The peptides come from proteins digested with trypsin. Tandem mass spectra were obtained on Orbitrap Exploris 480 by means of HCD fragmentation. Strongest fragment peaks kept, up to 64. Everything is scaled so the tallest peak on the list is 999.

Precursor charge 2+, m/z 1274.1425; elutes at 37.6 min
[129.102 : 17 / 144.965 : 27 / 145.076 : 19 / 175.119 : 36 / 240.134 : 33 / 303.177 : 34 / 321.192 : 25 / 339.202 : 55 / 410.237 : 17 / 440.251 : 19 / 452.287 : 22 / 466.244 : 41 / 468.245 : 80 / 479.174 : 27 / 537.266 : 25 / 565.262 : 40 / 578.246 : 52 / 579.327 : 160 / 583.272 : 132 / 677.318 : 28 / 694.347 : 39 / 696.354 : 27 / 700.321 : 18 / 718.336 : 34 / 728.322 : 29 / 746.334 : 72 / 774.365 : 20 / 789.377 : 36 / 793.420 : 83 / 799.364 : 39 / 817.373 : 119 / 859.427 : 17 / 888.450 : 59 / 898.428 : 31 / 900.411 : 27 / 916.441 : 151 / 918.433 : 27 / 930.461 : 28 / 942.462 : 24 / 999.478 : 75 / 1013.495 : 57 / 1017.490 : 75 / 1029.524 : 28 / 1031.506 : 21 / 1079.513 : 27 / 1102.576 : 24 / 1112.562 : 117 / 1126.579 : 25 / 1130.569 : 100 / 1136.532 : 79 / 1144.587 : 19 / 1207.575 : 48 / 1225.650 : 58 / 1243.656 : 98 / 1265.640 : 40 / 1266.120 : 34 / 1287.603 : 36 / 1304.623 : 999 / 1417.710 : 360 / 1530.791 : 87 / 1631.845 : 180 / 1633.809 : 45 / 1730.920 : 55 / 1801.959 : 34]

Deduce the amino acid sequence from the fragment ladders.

Precursor (2+) at m/z 1274.1425: neutral mass 2546.270 Da.

y ions read from the C-terminal end; the starting point is water plus a proton (19.018):
y1 175.119: +156.101 = R
y2 303.177: +128.058 = Q
y3 466.244: +163.067 = Y
y4 579.327: +113.083 = L/I
y5 694.347: +115.020 = D
y6 793.420: +99.073 = V
y ion 1079.513: +286.093 = an open gap
y ion 1136.532: +57.019 = G
y ion 1207.575: +71.043 = A
y ion 1304.623: +97.048 = P
y ion 1417.710: +113.087 = L/I
y ion 1530.791: +113.081 = L/I
y ion 1631.845: +101.054 = T
y ion 1730.920: +99.075 = V
y ion 1801.959: +71.039 = A
From the last y ion up to MH+: 745.32 = an open gap

b series, reading in from the N-terminus, initial value a proton (1.007):
b ion 240.134: +239.127 = an open gap
b ion 339.202: +99.068 = V
b ion 468.245: +129.043 = E
b ion 583.272: +115.027 = D
b ion 746.334: +163.062 = Y
b ion 817.373: +71.039 = A
b ion 916.441: +99.068 = V
b ion 1017.490: +101.049 = T
b ion 1130.569: +113.079 = L/I
b ion 1243.656: +113.087 = L/I

From these steps alone: [239.127]VEDYAVTLLPAG[286.093]VDLYQR. Any L could be I.

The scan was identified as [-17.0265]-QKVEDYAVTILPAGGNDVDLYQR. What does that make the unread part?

[-17.0265]-QK weighs 239.127, for the gap of 239.127.
GND weighs 286.091, for the gap of 286.093.
The whole peptide comes to 2546.265 Da, against 2546.270 measured.

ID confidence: 99%
Fragment ions: 1304.623 is y12 | 1417.710 is y13 | 1631.845 is y15 | 579.327 is y4 | 916.441 is b8 | 583.272 is b5 | 817.373 is b7 | 1112.562 is b10-H2O | 1130.569 is b10 | 1243.656 is b11 | 1530.791 is y14 | 793.420 is y6 | 468.245 is b4 | 1136.532 is y10 | 1017.490 is b9 | 999.478 is b9-H2O | 746.334 is b6 | 888.450 is a8 | 1225.650 is b11-H2O | 339.202 is b3 | 1730.920 is y16 | 1207.575 is y11 | 466.244 is y3 | 565.262 is b5-H2O | 799.364 is b7-H2O | 694.347 is y5 | 1287.603 is y12-NH3 | 789.377 is a7 | 175.119 is y1 | 1801.959 is y17 | 718.336 is a6 | 303.177 is y2 | 240.134 is b2 | 898.428 is b8-H2O | 728.322 is b6-H2O | 1079.513 is y9 | 479.174 is internal EDYA | 321.192 is b3-H2O | 1102.576 is a10 | 1031.506 is y19-H2O++ | 440.251 is a4